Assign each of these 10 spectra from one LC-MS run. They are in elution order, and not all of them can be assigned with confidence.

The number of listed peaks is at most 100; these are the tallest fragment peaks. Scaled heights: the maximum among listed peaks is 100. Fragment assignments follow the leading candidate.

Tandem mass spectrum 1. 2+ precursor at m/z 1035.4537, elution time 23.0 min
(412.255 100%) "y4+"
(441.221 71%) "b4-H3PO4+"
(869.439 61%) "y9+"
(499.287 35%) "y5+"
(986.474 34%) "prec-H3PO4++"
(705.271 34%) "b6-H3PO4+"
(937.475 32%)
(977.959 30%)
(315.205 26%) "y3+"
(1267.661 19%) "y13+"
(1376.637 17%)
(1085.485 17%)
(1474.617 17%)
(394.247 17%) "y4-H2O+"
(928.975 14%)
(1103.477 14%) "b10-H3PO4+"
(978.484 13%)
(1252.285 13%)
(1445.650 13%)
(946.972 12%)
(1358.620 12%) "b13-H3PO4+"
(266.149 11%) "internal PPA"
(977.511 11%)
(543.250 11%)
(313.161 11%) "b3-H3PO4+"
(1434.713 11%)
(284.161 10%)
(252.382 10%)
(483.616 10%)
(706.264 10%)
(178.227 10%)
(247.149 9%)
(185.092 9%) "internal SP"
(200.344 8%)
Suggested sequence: RSS(+79.97)QPS(+79.97)PTTVPASDSPPAK
Match confidence: likely
Not ruled out: RS(+79.97)SQPS(+79.97)PTTVPASDSPPAK - unlikely

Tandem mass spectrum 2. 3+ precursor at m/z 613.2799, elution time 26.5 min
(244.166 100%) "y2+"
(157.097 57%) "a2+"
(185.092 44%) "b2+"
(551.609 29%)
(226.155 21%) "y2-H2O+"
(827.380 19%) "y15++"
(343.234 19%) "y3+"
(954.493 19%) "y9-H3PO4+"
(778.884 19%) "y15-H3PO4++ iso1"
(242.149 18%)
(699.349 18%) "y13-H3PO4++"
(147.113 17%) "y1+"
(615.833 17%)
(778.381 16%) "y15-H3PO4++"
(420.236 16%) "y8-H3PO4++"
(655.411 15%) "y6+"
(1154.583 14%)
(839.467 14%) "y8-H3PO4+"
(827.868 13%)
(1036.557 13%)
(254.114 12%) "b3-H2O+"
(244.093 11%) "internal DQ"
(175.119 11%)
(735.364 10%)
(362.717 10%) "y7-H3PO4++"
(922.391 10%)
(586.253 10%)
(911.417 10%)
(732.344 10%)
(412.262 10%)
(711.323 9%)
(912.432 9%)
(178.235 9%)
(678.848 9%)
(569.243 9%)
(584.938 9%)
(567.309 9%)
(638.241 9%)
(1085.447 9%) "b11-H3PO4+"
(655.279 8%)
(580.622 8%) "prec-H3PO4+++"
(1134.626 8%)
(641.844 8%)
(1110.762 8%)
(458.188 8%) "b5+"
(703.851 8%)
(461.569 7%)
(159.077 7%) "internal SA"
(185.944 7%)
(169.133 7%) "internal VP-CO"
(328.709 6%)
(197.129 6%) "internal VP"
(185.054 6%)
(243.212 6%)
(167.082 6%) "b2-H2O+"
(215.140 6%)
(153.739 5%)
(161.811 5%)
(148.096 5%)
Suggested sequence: SPSADQSLDDS(+79.97)PSKVPK
Match confidence: confident
PTMs: phosphorylation on S11
Residues whose order the peaks leave open: S1-P2, S3-D5, Q6-S11, P12-K14

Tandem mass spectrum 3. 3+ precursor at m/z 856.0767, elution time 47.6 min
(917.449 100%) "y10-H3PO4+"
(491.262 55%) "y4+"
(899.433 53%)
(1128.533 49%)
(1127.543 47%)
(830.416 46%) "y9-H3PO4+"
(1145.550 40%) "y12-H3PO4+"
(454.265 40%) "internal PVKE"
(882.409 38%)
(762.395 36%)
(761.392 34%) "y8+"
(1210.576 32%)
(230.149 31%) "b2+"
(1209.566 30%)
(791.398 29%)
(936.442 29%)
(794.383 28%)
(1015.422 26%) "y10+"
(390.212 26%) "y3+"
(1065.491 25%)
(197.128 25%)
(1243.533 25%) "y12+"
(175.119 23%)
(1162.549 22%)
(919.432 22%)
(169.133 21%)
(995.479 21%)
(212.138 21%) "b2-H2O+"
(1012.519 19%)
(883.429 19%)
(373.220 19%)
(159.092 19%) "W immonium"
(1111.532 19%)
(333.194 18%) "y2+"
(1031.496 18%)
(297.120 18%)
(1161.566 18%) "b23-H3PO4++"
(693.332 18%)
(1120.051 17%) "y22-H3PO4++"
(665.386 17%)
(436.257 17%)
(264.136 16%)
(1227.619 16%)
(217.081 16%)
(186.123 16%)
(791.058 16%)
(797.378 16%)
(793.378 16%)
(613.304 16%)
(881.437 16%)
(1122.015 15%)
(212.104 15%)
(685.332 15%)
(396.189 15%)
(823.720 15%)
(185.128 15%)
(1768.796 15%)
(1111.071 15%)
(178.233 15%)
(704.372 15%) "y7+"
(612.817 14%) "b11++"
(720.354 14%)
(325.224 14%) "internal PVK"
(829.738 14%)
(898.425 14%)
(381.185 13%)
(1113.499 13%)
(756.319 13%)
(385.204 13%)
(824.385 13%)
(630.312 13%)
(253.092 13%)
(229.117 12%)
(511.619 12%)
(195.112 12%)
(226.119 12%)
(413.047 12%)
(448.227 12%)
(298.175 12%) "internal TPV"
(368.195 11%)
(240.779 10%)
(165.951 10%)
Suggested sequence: KTPVKEPNSENVDISS(+79.97)GGGVTGWK
Match confidence: probable
PTMs: phosphorylation on S16
Residues whose order the peaks leave open: K1-T2, P3-N11, D13-I14, S15-S16, G18-V20, W23-K24

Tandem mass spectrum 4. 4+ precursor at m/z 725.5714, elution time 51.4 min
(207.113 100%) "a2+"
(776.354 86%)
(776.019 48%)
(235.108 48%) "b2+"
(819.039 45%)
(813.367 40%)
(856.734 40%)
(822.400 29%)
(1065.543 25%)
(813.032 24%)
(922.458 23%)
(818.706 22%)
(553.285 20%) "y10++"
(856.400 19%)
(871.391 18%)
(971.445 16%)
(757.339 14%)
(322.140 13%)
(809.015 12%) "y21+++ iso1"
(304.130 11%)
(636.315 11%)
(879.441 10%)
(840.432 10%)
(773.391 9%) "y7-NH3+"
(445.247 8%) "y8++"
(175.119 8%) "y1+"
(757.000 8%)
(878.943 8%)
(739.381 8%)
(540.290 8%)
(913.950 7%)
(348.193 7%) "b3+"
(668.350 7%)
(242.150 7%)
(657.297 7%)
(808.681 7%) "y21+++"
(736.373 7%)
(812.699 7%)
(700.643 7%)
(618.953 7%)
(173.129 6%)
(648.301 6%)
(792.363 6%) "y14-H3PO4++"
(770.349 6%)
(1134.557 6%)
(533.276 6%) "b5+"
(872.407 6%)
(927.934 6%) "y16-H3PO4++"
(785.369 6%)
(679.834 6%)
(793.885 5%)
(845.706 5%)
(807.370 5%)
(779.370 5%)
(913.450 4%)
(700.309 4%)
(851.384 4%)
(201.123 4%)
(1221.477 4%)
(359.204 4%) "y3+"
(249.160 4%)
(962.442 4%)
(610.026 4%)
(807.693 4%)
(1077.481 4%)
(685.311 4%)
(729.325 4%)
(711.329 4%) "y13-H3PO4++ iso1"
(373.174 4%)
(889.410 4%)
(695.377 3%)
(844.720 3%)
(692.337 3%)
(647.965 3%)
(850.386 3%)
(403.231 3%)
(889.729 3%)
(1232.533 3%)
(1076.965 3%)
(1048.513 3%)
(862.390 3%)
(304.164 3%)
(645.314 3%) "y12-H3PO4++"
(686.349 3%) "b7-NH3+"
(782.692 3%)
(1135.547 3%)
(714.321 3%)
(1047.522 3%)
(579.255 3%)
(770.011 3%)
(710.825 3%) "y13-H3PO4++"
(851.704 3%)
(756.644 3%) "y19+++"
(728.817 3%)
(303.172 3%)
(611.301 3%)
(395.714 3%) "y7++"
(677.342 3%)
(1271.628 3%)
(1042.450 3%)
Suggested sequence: AYLQGVAEDRDYMS(+79.97)DSEVSSTRPSR
Match confidence: probable
PTMs: phosphorylation on S14
Residues whose order the peaks leave open: A1-Y2, A7-D15, S16-E17, S19-R22, P23-S24

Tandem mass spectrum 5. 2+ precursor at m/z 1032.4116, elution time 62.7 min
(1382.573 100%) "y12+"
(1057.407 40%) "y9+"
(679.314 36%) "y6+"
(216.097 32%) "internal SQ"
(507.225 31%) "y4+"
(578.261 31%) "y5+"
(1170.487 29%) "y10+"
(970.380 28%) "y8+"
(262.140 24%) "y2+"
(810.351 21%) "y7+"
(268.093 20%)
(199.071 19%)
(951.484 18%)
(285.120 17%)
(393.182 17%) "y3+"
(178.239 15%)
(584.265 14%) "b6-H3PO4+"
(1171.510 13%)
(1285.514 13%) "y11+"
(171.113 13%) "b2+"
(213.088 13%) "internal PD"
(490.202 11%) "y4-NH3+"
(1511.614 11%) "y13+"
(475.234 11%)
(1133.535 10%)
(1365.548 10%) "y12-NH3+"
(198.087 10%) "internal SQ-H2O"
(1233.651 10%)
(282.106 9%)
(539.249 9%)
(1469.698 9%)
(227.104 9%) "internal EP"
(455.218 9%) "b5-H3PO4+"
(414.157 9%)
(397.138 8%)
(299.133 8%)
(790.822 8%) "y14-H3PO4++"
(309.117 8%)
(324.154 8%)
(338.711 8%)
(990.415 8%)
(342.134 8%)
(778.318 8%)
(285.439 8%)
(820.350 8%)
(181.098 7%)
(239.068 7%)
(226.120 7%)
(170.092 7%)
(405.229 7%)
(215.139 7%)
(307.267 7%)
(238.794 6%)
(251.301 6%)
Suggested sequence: GISQS(+79.97)EPDLSC(+57.02)MTANMDK
Match confidence: likely
Not ruled out: GIS(+79.97)QSEPDLSC(+57.02)MTANMDK - unlikely

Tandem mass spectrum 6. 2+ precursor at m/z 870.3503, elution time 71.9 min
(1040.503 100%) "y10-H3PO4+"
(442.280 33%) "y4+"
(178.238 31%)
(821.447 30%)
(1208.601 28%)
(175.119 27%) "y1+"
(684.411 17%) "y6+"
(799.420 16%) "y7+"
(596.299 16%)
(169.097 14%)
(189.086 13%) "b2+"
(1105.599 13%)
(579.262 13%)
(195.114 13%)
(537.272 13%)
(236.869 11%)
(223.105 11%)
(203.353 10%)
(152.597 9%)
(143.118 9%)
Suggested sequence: TSFS(+79.97)VGS(+79.97)DDELGPIR
Match confidence: likely
Not ruled out: TS(+79.97)FSVGS(+79.97)DDELGPIR - unlikely; T(+79.97)SFSVGS(+79.97)DDELGPIR - unlikely

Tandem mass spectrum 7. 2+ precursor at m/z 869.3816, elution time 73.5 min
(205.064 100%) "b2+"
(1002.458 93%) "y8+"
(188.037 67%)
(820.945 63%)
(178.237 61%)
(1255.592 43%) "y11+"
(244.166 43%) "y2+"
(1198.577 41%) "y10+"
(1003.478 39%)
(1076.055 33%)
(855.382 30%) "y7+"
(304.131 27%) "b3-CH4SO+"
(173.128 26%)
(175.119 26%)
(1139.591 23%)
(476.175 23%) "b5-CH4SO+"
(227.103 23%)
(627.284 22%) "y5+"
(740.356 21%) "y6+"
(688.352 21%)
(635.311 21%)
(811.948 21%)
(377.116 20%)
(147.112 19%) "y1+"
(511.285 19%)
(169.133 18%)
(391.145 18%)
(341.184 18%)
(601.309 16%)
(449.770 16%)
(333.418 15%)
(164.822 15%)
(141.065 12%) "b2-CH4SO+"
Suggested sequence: GM(+15.99)YDGPVFDLTTT(+79.97)PK
Match confidence: likely
Not ruled out: GM(+15.99)YDGPVFDLTT(+79.97)TPK - unlikely; GM(+15.99)YDGPVFDLT(+79.97)TTPK - unlikely

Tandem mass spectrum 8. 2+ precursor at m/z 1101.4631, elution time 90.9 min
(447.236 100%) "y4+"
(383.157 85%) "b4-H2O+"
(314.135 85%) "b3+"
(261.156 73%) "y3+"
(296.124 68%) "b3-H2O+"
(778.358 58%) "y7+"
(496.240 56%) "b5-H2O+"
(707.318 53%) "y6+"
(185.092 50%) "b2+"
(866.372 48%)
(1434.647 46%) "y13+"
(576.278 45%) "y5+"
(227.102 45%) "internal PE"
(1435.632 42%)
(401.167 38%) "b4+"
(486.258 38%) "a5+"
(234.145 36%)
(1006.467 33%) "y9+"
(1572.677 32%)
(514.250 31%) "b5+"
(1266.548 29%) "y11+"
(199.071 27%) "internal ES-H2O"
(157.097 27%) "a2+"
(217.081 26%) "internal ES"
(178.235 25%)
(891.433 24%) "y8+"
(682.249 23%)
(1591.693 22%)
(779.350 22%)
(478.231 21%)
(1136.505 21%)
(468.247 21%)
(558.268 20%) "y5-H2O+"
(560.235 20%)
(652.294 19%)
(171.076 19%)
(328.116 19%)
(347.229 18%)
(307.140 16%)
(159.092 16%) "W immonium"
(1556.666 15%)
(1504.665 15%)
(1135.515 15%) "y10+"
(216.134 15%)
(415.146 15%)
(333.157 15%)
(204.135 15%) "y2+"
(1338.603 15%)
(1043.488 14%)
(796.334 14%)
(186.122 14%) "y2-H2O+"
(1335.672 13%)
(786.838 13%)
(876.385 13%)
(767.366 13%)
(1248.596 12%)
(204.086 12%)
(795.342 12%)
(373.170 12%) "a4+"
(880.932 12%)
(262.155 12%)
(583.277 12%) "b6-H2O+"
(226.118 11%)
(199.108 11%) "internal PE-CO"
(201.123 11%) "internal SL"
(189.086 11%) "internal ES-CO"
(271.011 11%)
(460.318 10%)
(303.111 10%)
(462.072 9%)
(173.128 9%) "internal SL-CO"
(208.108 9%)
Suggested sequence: SPESLSS(+79.97)PAMEDLAMEWGGK
Match confidence: likely
Not ruled out: SPESLS(+79.97)SPAMEDLAMEWGGK - unlikely

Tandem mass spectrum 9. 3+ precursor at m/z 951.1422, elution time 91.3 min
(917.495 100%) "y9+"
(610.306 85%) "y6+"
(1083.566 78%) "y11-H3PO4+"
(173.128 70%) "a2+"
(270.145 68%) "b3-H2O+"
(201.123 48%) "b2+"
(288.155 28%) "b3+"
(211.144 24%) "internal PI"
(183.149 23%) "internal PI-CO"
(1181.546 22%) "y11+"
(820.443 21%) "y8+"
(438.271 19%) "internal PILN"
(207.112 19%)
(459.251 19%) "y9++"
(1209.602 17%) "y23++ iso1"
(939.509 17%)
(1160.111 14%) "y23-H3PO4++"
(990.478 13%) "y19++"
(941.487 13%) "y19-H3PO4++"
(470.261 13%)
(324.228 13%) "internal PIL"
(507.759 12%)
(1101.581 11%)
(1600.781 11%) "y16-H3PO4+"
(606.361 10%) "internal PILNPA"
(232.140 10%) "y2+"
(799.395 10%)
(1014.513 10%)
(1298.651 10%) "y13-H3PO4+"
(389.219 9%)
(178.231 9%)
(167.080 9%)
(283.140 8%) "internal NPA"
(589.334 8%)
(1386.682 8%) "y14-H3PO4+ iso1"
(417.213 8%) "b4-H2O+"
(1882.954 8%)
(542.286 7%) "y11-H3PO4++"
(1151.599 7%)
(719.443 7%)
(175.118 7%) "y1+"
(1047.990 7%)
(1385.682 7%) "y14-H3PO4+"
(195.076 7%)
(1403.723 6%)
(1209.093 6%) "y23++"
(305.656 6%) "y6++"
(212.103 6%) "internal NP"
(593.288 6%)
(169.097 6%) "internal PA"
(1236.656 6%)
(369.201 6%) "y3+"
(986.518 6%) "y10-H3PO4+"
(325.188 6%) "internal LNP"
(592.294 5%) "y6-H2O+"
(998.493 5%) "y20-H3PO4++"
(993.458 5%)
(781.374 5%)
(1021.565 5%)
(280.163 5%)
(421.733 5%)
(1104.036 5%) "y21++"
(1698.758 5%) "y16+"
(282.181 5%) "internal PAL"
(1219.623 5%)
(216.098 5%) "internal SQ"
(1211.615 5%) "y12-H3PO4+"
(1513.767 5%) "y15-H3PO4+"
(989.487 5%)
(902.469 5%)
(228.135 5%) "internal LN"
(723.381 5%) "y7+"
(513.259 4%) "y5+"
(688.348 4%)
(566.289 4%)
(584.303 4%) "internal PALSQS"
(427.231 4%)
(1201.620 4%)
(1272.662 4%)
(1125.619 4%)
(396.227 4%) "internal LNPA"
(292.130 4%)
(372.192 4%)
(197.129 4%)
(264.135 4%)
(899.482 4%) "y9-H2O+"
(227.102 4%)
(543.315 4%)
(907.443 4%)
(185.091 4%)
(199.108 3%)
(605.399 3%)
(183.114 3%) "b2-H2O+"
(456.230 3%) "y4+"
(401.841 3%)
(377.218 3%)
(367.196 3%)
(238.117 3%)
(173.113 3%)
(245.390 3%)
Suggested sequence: SLSFPILNPALSQSSQPS(+79.97)PPLPGSHGR
Match confidence: confident
PTMs: phosphorylation on S18
Residues whose order the peaks leave open: S1-L2, P5-I6, L7-N8, P9-L11, S12-Q16, P17-S18

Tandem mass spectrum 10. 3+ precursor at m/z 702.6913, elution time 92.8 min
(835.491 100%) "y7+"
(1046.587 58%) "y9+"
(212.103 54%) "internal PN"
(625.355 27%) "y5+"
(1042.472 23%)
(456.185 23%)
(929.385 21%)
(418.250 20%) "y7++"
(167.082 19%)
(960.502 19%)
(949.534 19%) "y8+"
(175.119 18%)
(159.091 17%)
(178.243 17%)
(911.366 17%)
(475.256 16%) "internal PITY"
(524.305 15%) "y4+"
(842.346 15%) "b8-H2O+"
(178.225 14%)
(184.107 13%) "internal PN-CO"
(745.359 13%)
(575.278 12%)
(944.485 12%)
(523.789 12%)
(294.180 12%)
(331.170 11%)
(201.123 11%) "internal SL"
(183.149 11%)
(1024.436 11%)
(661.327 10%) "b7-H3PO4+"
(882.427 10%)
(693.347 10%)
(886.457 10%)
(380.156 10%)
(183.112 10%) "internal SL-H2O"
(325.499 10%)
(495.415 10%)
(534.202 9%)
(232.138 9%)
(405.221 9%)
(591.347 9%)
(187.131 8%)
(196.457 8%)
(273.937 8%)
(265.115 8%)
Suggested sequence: TPAPS(+79.97)PQTSLPNPITYLTK
Match confidence: possible
Not ruled out: T(+79.97)PAPSPQTSLPNPITYLTK - possible

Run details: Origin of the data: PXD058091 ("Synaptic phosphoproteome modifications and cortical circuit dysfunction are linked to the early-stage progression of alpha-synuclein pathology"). Sample from Mus musculus. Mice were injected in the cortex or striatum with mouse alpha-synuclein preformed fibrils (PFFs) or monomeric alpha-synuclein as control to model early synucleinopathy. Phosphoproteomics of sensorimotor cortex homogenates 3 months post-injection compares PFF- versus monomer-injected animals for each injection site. Protease used: trypsin. Instrument: Orbitrap Fusion Lumos; fragmentation: HCD.